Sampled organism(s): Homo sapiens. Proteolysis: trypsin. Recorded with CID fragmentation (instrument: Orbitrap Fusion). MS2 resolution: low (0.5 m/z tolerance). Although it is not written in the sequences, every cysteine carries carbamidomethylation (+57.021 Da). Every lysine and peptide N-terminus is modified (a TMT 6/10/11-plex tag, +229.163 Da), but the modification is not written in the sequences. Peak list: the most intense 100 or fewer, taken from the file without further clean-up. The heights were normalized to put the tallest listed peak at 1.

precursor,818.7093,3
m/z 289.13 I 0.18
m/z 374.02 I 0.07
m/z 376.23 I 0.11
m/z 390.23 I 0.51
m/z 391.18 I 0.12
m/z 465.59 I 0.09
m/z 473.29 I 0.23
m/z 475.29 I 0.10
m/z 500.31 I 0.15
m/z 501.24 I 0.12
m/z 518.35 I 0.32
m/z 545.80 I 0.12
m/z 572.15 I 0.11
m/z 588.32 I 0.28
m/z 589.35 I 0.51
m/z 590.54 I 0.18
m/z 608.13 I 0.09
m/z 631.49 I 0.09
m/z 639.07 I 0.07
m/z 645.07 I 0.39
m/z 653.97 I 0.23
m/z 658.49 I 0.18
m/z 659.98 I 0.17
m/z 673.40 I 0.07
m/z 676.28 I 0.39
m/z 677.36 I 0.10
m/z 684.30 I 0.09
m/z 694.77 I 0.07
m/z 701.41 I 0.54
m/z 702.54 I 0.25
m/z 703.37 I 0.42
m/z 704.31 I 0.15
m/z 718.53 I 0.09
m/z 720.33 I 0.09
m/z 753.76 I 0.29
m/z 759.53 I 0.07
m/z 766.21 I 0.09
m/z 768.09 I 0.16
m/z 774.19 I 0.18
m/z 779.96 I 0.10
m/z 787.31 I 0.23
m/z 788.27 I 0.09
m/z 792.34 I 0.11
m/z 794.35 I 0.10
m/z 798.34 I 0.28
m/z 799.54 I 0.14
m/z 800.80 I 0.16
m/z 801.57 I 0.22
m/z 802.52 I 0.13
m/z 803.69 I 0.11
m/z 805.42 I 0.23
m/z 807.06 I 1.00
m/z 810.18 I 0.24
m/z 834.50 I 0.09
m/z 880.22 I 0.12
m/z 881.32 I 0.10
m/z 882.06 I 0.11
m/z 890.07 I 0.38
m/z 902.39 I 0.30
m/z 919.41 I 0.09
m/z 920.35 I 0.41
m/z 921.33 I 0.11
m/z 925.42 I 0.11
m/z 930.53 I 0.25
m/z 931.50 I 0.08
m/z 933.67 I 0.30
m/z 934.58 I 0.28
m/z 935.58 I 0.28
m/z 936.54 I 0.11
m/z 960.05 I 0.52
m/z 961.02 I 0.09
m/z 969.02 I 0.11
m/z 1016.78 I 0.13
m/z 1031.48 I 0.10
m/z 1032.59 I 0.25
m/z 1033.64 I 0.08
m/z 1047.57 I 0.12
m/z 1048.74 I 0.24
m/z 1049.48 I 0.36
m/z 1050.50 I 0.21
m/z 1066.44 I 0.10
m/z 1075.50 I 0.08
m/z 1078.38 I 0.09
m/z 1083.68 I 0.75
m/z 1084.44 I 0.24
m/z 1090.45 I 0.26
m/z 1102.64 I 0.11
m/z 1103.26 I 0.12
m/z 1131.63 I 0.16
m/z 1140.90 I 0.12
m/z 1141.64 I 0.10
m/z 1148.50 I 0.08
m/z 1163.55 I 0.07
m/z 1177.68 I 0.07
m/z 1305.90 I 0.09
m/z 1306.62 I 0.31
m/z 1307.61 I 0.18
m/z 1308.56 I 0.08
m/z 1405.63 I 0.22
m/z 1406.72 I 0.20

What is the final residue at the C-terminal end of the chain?
R, arginine.

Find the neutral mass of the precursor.
That works out to 2453.106 Da: (m/z − 1.00728) × 3.

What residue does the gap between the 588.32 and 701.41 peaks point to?
The step is 113.09; leucine or isoleucine (L/I) has residue mass 113.08 and matches it.

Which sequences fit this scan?
MNLLNDCSEVEDESAQTGGR (0.99)

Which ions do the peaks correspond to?
y(3) (289.13) | y(4) (390.23) | y(5) (518.35) | y(6) (589.35) | y(7) (676.28) | y(8) (805.42) | y(9) (920.35) | y(10) (1049.48) | y(11) (1148.50) | y(19) 2+ (1047.57) | b(2) (475.29) | b(3) (588.32) | b(4) (701.41) | b(6) (930.53) | b(7) (1090.45) | b(8) (1177.68) | b(9) (1306.62) | b(10) (1405.63) | b(10) 2+ (703.37) | b(11) 2+ (768.09) | b(13) 2+ (890.07) | b(15) 2+ (969.02) | b(17) 2+ (1083.68) | y(5)-H2O (500.31) | y(9)-H2O (902.39) | b(15)-H2O 2+ (960.05) | a(4) (673.40) | y(4) isotope (391.18) | y(6) isotope (590.54) | y(7) isotope (677.36) | b(4) isotope (702.54) | y(9) isotope (921.33) | b(6) isotope (931.50) | y(10) isotope (1050.50) | b(9) isotope (1307.61) | b(10) isotope (1406.72)

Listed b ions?
b2, b3, b4, b6, b7, b8, b9, b10, b11, b13, b15 and b17.

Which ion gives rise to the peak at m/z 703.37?
Assignment for m/z 703.37: b(10) 2+, i.e. the first 10 residues (MNLLNDCSEV), charge 2+.

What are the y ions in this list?
y3, y4, y5, y6, y7, y8, y9, y10, y11 and y19.